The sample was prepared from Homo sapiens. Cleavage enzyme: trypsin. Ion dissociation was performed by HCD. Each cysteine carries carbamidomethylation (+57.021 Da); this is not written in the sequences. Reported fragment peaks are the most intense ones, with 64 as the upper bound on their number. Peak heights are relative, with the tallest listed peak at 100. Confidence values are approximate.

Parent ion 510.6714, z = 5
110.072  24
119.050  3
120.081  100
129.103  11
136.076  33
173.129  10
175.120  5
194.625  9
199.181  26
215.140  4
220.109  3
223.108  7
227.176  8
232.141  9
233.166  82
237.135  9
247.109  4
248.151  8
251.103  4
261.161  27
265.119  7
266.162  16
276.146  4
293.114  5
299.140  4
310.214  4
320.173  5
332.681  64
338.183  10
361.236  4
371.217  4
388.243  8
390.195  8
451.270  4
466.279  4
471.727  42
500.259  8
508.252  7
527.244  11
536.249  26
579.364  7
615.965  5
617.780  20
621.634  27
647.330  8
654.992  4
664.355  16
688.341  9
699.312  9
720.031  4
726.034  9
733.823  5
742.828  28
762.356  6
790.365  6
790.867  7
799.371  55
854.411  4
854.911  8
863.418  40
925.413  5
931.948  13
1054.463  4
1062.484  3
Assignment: LFLLTVHKLSYYEYDFERGR
Confidence in the match: 0.99
Modifications: none
Precursor error: +3.6 ppm
Matched intensity: 91%
From protein: Tyrosine-protein kinase BTK (BTK, Q06187)
Residues: 29-48
Species: Homo sapiens
Measured neutral mass: 2548.321 Da
Order taken from the database: L1-F2, T5-V6, F16-E17
Marked peaks:
110.072  24 = immonium H
119.050  3 = unknown
120.081  100 = immonium F
129.103  11 = unknown
136.076  33 = immonium Y
173.129  10 = unknown
175.120  5 = y1
194.625  9 = y3 2+
199.181  26 = internal LL-CO
215.140  4 = internal LT
220.109  3 = unknown
223.108  7 = internal SY-CO
227.176  8 = internal LL
232.141  9 = y2
233.166  82 = a2
237.135  9 = internal VH
247.109  4 = unknown
248.151  8 = unknown
251.103  4 = internal SY
261.161  27 = b2
265.119  7 = internal YE-CO
266.162  16 = internal HK
276.146  4 = unknown
293.114  5 = internal YE
299.140  4 = unknown
310.214  4 = unknown
320.173  5 = internal TVH-H2O
332.681  64 = y5 2+
338.183  10 = internal TVH
361.236  4 = unknown
371.217  4 = y3-NH3
388.243  8 = y3
390.195  8 = y6 2+
451.270  4 = internal LTVH
466.279  4 = internal TVHK
471.727  42 = y7 2+
500.259  8 = y4-NH3
508.252  7 = unknown
527.244  11 = y8-H2O 2+
536.249  26 = y8 2+
579.364  7 = unknown
615.965  5 = unknown
617.780  20 = y9 2+
621.634  27 = y14 3+
647.330  8 = y5-NH3
654.992  4 = unknown
664.355  16 = y5
688.341  9 = y16 3+
699.312  9 = y10 2+
720.031  4 = unknown
726.034  9 = y17 3+
733.823  5 = y11-H2O 2+
742.828  28 = y11 2+
762.356  6 = y6-NH3
790.365  6 = y12-H2O 2+
790.867  7 = y12-H2O 2+ iso1
799.371  55 = y12 2+
854.411  4 = y13-H2O 2+
854.911  8 = y13-NH3 2+
863.418  40 = y13 2+
925.413  5 = y7-NH3
931.948  13 = y14 2+
1054.463  4 = y8-NH3
1062.484  3 = unknown